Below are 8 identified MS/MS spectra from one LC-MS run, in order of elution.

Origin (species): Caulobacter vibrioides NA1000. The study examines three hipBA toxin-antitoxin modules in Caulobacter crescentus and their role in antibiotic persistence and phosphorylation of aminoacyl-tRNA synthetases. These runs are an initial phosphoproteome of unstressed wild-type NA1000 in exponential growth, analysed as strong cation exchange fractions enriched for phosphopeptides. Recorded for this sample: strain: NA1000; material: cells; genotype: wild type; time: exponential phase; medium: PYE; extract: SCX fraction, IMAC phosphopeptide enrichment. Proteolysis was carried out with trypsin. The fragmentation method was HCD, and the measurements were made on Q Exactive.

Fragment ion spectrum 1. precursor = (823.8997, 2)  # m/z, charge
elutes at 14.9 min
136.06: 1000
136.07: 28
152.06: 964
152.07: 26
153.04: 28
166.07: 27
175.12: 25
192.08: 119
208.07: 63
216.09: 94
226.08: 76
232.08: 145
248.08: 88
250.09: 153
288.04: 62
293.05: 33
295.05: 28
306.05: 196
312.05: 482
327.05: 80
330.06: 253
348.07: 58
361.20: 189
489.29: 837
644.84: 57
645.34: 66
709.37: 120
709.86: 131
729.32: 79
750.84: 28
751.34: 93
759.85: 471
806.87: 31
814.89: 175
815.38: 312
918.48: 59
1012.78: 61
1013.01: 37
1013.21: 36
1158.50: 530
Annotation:
- 489.29: y3 +WRK
- 918.48: y7
- 644.84: y10++ +VRD
- 709.37: y11++ +E
- 729.32: b6
- 1158.50: b10
- 750.84: b12++ +WR
- 814.89: precursor-H2O++
- 815.38: precursor-NH3++
- 709.86: y11++ isotope
First choice: NDEVRDSQVDWRK [90%]

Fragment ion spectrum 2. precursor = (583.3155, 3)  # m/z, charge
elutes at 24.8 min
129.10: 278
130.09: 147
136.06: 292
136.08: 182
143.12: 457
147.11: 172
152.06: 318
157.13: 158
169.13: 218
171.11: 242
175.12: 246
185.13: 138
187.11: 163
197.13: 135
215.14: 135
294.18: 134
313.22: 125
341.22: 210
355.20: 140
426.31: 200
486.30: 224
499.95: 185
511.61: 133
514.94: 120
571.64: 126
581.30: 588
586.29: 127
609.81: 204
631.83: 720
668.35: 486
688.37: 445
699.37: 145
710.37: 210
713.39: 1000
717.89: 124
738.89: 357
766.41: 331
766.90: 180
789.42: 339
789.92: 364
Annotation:
- 175.12: y1 +R
- 581.30: y10++
- 631.83: y11++ +T
- 688.37: y12++ +I
- 738.89: y13++ +T
- 789.42: y14++ +T
- 171.11: b2 +GL
- 355.20: b4-H2O
- 143.12: a2
- 789.92: y14++ isotope
First choice: GLTTITPESFAGRIER [90%]

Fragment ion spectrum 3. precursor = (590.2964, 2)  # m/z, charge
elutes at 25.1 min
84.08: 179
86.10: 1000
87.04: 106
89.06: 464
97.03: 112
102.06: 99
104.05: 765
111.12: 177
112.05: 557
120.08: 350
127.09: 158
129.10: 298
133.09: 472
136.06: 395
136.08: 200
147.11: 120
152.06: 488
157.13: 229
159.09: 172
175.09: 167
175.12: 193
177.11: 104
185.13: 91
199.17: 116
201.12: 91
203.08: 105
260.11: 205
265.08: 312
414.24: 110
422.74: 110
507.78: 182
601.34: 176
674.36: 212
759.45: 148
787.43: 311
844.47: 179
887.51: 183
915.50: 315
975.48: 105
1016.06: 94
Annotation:
- 265.08: y2 +MD
- 414.24: b4
- 674.36: b6 +PY
- 844.47: b8 +IG
- 422.74: b8++
- 915.50: b9 +A
- 887.51: a9
- 260.11: internal GAM
- 86.10: imm L/I
- 104.05: imm M
- 136.08: imm Y
First choice: SRGLPYIGAMD [90%]

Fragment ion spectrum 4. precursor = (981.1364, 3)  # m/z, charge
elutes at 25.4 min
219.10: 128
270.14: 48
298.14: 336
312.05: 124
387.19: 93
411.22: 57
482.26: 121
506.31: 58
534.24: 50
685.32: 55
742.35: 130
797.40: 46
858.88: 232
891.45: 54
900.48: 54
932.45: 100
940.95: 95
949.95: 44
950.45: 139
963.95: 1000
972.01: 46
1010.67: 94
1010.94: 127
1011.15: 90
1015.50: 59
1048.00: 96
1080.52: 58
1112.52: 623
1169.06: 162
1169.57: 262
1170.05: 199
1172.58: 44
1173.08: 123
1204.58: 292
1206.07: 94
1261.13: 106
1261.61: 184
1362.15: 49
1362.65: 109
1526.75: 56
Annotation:
- 219.10: y2 +AE
- 534.24: y5 +LSD
- 1015.50: y10
- 685.32: b11++
- 858.88: b14++ +AM(+15.99)E
- 963.95: b16++ +PL
- 1048.00: b18++ +PA
- 1112.52: b19++ +E
- 1169.06: b20++ +I
- 1204.58: b21++ +A
- 1261.13: b22++ +L
- 1362.15: b24++ +SD
- 298.14: internal PAE
- 387.19: internal ALSD
- 411.22: internal LPAE
- 482.26: internal PAEIA
- 1362.65: b24++ isotope
First choice: RDEQLAQQREDAM(+15.99)EPLPAEIALSDAE [90%]

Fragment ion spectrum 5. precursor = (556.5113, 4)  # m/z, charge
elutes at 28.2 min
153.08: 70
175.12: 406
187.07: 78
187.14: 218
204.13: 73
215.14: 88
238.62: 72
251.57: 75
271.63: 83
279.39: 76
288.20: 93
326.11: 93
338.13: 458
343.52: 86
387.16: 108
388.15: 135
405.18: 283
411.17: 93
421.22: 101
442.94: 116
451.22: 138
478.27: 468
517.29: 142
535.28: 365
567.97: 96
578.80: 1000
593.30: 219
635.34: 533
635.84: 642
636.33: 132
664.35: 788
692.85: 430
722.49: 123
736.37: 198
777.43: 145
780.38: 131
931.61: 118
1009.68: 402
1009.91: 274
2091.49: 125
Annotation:
- 175.12: y1 +R
- 421.22: y6++
- 535.28: y8++ +DI
- 578.80: y9++ +S
- 635.34: y10++ +L
- 692.85: y11++ +D
- 736.37: y12++ +S
- 405.18: b3 +QEF
- 387.16: b3-H2O
- 388.15: b3-NH3
- 635.84: y10++ isotope
First choice: QEFMESSDLSDIIHEMRR [90%]

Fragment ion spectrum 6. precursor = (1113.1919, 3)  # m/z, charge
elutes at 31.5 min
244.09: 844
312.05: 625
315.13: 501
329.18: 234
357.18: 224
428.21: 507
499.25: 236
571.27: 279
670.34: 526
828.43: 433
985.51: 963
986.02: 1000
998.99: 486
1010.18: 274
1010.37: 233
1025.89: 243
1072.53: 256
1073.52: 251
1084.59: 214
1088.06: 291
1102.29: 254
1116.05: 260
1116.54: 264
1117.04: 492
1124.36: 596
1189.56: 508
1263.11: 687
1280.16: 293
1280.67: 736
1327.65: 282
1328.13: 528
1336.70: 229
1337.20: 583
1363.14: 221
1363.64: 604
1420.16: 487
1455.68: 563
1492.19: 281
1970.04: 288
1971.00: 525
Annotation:
- 998.99: y19++
- 1072.53: y20++ +F
- 1116.05: y21++ +S
- 1189.56: y22++ +F
- 1263.11: y23++ +F
- 1327.65: y24++ +E
- 1363.14: y25++ +A
- 1420.16: y26++ +N
- 1455.68: y27++ +A
- 244.09: b3 +AGD
- 357.18: b4 +L
- 428.21: b5 +A
- 499.25: b6 +A
- 329.18: a4
- 315.13: internal NAE
- 1363.64: y25++ isotope
First choice: AGDLAANAEFFSFGTNDLTQTTFGISRDDAGK [90%]

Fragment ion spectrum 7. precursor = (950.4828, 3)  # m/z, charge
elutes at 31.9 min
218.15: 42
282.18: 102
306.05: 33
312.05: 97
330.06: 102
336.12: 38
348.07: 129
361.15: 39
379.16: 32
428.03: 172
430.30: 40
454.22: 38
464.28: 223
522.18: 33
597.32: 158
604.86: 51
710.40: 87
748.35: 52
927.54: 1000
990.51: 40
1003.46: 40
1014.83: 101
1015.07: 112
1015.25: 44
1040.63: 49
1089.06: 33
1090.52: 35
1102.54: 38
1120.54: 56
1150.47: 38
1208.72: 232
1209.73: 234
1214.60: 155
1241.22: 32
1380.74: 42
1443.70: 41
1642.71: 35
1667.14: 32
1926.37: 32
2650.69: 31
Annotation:
- 218.15: y2 +AK
- 430.30: y4 +VI
- 927.54: y9
- 464.28: y9++
- 1040.63: y10 +I
- 1208.72: y12 +PA
- 604.86: y12++
- 379.16: b3 +YSQ
- 748.35: b8
- 1120.54: b11 +SWV
- 361.15: b3-H2O
- 1003.46: b10-H2O
- 282.18: internal PAI
- 336.12: internal YGD
- 597.32: internal PSELAV
- 1209.73: y12 isotope
First choice: YSQIGAGASWVGEYGDPAIPSELAVIAK [90%]

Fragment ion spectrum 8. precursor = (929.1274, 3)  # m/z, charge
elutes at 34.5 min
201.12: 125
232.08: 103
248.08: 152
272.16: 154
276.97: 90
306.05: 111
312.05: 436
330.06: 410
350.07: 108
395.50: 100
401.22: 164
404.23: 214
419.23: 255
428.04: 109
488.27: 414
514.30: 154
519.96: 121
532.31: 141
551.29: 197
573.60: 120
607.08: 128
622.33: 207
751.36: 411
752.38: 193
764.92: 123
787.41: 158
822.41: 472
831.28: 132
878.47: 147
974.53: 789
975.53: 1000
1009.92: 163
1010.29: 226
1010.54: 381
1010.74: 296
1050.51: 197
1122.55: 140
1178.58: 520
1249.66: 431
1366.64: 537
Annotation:
- 404.23: y4
- 551.29: y5 +F
- 622.33: y6 +A
- 751.36: y7 +E
- 822.41: y8 +A
- 1050.51: y10 +DL
- 1178.58: y12 +GA
- 1366.64: y14 +GM
- 201.12: b2 +SI
- 272.16: b3 +A
- 419.23: b4 +F
- 532.31: b5 +I
- 401.22: b4-H2O
- 514.30: b5-H2O
First choice: SIAFIFPGQGSQSVGMGADLAEAFSAAR [90%]